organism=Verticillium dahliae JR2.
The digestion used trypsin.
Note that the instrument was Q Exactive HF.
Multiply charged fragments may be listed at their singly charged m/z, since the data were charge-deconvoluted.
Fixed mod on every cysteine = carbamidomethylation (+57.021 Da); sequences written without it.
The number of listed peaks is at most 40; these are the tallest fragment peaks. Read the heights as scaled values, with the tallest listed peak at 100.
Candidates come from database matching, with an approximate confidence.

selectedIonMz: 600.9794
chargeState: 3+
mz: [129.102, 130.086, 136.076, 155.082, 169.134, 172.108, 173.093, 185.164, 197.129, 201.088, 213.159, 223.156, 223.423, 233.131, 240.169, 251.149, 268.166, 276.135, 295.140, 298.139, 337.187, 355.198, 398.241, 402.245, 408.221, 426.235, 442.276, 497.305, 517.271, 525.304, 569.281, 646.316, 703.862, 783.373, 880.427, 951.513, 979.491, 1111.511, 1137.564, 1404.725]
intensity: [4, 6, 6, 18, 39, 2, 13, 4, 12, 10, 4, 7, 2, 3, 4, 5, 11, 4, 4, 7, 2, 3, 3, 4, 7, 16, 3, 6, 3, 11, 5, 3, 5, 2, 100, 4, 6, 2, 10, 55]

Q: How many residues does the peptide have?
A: Its length is 17 residues.

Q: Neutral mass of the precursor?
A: 1799.916 Da; that is (m/z − 1.00728) times 3.

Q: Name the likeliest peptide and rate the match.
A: AEPVPGISAVPHEDNLR [0.99]

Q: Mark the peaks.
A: internal PG 155.08 | internal PV-CO 169.13 | a2 173.09 | internal PV 197.13 | b2 201.09 | internal PGI 268.17 | b3 298.14 | internal PGIS 355.20 | y3 402.25 | internal PGISA 426.24 | y4 517.27 | internal PGISAV 525.30 | y10^2 569.28 | y5 646.32 | y6 783.37 | y7 880.43 | y8 979.49 | y10 1137.56 | y13 1404.73

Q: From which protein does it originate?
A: E2 ubiquitin-conjugating enzyme (BJF96_g7843, A0A2J8EI07), residues 16 to 32.